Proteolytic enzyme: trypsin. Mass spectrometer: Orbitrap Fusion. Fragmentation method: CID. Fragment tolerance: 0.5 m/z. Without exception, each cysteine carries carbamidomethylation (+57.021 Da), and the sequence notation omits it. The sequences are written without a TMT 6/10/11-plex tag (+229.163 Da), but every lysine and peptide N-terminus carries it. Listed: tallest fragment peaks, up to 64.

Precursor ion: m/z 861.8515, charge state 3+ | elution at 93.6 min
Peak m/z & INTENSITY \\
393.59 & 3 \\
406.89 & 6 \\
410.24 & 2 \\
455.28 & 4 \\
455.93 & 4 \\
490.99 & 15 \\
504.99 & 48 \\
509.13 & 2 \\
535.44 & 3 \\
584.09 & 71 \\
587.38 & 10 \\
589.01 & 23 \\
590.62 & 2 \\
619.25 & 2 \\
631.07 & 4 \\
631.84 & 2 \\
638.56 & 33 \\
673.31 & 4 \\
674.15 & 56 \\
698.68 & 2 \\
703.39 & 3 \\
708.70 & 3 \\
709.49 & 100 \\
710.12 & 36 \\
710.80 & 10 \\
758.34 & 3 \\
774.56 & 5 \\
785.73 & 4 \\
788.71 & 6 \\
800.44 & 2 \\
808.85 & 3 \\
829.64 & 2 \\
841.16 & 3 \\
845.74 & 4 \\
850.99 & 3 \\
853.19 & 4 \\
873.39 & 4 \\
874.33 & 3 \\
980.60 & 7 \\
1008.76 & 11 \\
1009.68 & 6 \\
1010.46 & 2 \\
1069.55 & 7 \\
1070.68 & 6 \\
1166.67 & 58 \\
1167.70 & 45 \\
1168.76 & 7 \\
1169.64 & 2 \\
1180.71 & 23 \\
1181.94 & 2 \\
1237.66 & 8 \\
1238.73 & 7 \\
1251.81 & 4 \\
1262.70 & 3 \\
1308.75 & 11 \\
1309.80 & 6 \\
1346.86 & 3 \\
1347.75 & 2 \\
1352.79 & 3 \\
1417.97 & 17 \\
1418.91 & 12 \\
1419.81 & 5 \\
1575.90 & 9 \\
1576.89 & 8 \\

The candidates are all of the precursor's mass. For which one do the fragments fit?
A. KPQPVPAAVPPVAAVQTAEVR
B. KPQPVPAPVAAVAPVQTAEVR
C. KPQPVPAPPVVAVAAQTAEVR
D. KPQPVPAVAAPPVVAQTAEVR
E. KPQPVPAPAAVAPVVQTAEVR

Choice D, KPQPVPAVAAPPVVAQTAEVR.

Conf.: 0.99
Fragment matches: y_6 at 703.39, y_7 at 774.56, y_8 at 873.39, y_10 at 1069.55, y_10^2+ at 535.44, y_11 at 1166.67, y_11^2+ at 584.09, y_12 at 1237.66, y_13 at 1308.75, y_16 at 1575.90, b_1 at 587.38, b_3^2+ at 406.89, b_4^2+ at 455.28, b_5 at 1008.76, b_5^2+ at 504.99, b_7^2+ at 589.01, b_8^2+ at 638.56, b_9 at 1346.86, b_9^2+ at 674.15, b_10 at 1417.97, b_10^2+ at 709.49, y_8 isotope at 874.33, b_5 isotope at 1009.68, y_11 isotope at 1167.70, y_12 isotope at 1238.73, y_13 isotope at 1309.80, b_9 isotope at 1347.75, b_10 isotope at 1418.91, y_16 isotope at 1576.89